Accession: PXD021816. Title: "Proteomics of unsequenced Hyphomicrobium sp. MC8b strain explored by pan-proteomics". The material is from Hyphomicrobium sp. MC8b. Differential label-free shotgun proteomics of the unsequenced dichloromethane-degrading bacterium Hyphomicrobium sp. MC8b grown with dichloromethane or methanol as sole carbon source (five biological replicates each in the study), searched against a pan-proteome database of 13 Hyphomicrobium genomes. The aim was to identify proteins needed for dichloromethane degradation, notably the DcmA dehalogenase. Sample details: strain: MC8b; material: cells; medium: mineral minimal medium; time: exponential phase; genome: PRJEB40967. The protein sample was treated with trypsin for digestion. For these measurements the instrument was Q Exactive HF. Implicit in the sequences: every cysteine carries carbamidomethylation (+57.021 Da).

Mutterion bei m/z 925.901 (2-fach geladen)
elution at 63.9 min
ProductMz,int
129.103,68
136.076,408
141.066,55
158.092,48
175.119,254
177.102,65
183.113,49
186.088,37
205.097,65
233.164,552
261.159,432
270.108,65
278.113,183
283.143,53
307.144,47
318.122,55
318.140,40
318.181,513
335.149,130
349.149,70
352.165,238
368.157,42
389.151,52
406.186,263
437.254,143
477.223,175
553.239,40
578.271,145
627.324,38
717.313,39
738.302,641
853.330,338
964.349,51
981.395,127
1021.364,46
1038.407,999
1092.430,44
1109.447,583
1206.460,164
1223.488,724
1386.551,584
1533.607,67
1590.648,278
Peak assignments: 175.12 y1; 335.15 y2; 406.19 y3; 477.22 y4; 578.27 y5; 738.30 y6; 853.33 y7; 981.40 y8; 1038.41 y9; 1109.45 y10; 1223.49 y11; 1386.55 y12; 1533.61 y13; 1590.65 y14; 261.16 b2; 318.18 b3; 158.09 y1-17; 318.12 y2-17; 1206.46 y11-17; 233.16 a2; 177.10 int. FG-28; 186.09 int. NA; 205.10 int. FG; 278.11 int. YN; 349.15 int. YNA; 352.17 int. FGF; 368.16 int. GFY; 136.08 imm. Y
Suggested sequence: IFGFYNAGQDCTAACR
Confidence: high
Modified residues: only the fixed ones | Formula: C79H115N23O25S2 | Monoisotopic mass: 1849.7876 Da | Observed mass: 1849.787 Da | Order not fixed by the main ion series: I1-F2